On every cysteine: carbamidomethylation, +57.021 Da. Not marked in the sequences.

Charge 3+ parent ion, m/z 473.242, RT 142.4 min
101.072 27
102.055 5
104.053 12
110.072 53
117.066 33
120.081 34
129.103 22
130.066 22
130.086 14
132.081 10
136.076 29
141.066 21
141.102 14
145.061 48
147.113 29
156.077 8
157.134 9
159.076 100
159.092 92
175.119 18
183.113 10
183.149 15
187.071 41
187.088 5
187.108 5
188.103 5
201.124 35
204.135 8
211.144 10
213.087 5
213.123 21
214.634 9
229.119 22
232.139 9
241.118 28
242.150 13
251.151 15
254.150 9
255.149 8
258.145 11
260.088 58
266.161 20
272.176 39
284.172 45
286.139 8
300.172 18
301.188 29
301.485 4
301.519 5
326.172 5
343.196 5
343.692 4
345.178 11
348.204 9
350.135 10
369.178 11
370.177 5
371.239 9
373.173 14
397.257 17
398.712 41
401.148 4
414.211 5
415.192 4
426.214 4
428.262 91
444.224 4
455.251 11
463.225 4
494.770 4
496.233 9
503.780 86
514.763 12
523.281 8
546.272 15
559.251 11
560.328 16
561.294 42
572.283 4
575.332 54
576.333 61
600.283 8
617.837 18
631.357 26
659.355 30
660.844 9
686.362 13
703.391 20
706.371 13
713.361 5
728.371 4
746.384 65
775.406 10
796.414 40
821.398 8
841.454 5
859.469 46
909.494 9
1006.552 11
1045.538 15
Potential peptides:
#1 SGDLWLDAYLHK [very high]
Elemental formula: C66H96N16O19; Explained intensity: 33%; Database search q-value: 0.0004; Protein: Delta-6 fatty acid desaturase (FADS2, A6NAB8); Location: 433-444; Measured neutral mass: 1416.704 Da; Order taken from the database: S1-G2, A8-Y9
Interpreted peaks:
- 147.113: y1
- 284.172: y2
- 397.257: y3
- 631.357: y5
- 746.384: y6
- 859.469: y7
- 523.281: y8 2+
- 145.061: b2
- 260.088: b3
- 373.173: b4
- 559.251: b5
- 129.103: y1-H2O
- 130.086: y1-NH3
- 266.161: y2-H2O
- 728.371: y6-H2O
- 841.454: y7-H2O
- 514.763: y8-NH3 2+
- 117.066: a2
- 345.178: a4
- 286.139: int. GDL
- 350.135: int. DAY
- 110.072: H immonium
- 136.076: Y immonium
- 159.092: W immonium

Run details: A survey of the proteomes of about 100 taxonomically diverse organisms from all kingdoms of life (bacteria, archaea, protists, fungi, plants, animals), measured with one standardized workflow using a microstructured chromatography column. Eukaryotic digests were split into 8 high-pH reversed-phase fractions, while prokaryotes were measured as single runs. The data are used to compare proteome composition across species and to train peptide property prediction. Protease: trypsin. MS/MS on Q Exactive, fragmentation by HCD.